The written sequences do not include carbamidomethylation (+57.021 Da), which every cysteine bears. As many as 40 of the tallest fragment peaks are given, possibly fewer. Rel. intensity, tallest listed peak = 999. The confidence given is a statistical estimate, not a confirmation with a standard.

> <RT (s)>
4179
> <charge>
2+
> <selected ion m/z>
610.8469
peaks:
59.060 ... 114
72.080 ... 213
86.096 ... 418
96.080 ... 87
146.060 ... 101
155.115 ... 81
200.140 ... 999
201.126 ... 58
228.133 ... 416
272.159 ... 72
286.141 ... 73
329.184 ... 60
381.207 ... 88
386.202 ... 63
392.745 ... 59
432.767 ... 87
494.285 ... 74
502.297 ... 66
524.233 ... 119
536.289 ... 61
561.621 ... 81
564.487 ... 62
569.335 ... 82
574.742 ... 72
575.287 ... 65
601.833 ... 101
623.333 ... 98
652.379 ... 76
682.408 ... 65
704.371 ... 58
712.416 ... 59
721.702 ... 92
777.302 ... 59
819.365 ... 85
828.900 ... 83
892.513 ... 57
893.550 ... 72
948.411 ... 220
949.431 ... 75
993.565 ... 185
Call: NITGLVELYAK
How sure: 0.98
Modified residues: none
Chemical formula: C56H93N13O17
Monoisotopic mass: 1219.6812 Da
Share of listed intensity explained: 56%
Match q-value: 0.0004
Order taken from the database: N1-I2, L5-V6, E7-L8, Y9-K11
Marked peaks:
- 381.207: y3 +YAK
- 623.333: y5 +EL
- 892.513: y8 +GLV
- 993.565: y9 +T
- 228.133: b2 +NI
- 329.184: b3 +T
- 386.202: b4 +G
- 201.126: y2-NH3
- 200.140: a2
- 601.833: precursor-H2O 2+
- 272.159: internal ITG
- 72.080: imm. V
- 86.096: imm. L/I

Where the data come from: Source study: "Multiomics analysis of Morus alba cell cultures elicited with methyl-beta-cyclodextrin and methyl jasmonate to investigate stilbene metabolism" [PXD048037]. Source species: Morus alba. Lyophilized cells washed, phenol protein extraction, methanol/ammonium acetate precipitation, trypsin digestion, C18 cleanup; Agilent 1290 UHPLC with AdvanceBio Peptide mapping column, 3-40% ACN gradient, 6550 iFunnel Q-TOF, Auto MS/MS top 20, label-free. Sample details: material: suspension culture cells; extract: total protein, phenol extraction, tryptic digest; time: 24 h. Proteins were cut into peptides with trypsin. How were the spectra acquired? On 6550 iFunnel Q-TOF LC/MS, using CID.